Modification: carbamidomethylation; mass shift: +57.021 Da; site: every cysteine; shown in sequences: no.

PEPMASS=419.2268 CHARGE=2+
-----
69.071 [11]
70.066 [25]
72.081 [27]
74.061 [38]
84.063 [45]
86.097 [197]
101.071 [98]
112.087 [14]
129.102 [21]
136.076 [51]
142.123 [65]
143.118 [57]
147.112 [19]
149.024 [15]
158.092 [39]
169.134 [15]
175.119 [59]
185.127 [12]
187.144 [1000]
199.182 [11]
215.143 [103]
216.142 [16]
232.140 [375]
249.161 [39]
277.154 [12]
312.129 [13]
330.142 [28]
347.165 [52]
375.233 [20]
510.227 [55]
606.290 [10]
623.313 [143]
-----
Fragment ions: {"175.12": "y1 +R", "232.14": "y2 +G", "347.17": "y3 +D", "510.23": "y4 +Y", "623.31": "y5 +L", "215.14": "b2 +TI", "158.09": "y1-NH3", "330.14": "y3-NH3", "606.29": "y5-NH3", "74.06": "a1", "187.14": "a2", "249.16": "int(LY-CO)", "277.15": "int(LY)", "86.10": "immonium L/I", "112.09": "immonium R-NH3", "136.08": "immonium Y"}
ID: TILYDGR
Estimated probability: 99%
Runners-up: none found
Chemical formula: C37H60N10O12
Error: -0.2 ppm
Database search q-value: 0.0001
Source protein: DNA-directed RNA polymerase subunit beta (rpoB, Q04IK6)
Residues: 1011-1017
Organism: Streptococcus pneumoniae
Order not fixed by the main ion series: T1-I2

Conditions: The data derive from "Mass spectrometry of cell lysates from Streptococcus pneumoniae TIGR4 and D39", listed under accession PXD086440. The study covers Streptococcus pneumoniae TIGR4 and Streptococcus pneumoniae D39. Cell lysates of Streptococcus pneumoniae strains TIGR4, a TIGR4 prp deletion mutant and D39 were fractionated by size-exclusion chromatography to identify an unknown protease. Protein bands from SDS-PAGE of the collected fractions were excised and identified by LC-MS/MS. Recorded for this sample: strain: TIGR4; genotype: wild type; material: cell lysate; extract: size-exclusion fractions 4-5, >10 kDa, SDS-PAGE band. Protein cleavage by trypsin. Spectra were acquired on Q Exactive HF.